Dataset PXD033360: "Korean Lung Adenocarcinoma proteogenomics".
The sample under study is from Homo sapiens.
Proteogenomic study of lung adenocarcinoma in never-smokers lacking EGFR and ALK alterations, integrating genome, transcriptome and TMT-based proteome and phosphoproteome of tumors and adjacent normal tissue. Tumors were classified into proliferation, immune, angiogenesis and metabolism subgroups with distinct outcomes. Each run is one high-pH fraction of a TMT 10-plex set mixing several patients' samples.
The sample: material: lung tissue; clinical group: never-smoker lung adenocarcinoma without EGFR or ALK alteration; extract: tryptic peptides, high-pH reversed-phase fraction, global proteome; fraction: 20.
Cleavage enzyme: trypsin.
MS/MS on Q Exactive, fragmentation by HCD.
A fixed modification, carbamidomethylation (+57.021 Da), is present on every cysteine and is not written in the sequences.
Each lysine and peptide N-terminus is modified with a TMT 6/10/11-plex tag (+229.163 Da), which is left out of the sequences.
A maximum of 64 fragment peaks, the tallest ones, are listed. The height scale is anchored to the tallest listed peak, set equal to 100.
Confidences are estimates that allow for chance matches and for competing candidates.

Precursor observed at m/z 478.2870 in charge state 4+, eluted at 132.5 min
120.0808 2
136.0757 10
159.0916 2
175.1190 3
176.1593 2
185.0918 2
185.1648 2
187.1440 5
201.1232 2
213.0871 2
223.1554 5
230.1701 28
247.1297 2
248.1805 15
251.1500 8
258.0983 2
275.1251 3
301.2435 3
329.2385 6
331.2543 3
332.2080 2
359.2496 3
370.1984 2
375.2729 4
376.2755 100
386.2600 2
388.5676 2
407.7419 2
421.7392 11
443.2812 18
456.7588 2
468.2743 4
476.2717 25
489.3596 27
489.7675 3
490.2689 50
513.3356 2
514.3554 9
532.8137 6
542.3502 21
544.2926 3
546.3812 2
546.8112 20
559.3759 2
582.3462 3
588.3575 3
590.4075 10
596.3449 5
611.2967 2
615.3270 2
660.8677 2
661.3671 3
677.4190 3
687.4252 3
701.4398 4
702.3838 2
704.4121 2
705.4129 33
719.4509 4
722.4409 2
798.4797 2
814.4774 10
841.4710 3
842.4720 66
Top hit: VNVYHHLVETLK
Estimated confidence: 0.99
Mods: only the fixed ones
Molecular formula: C83[13C]8H146N20[15N]2O22
Calculated mass: 1909.1191 Da
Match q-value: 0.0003
Protein match: Glutathione hydrolase 5 proenzyme (GGT5, P36269)
Protein positions: 316-327
Taxon: Homo sapiens
Residues whose order the peaks leave open: none
Annotated peaks: 376.2755 y1, 842.4720 b5, 490.2689 b6^2+, 705.4129 b4, 230.1701 cleaved tag, 489.3596 y2, 542.3502 b3, 546.8112 b7^2+, 443.2812 b2, 421.7392 b5^2+, 136.0757 imm(Y), 590.4075 y3, 814.4774 a5, 514.3554 a3, 251.1500 int HL, 329.2385 b1, 223.1554 int HL-CO, 596.3449 b8^2+, 719.4509 y4, 701.4398 y4-H2O, 301.2435 a1, 275.1251 int HH, 677.4190 a4, 359.2496 y1-NH3, 247.1297 int HH-CO, 702.3838 b10-H2O^2+, 660.8677 b9^2+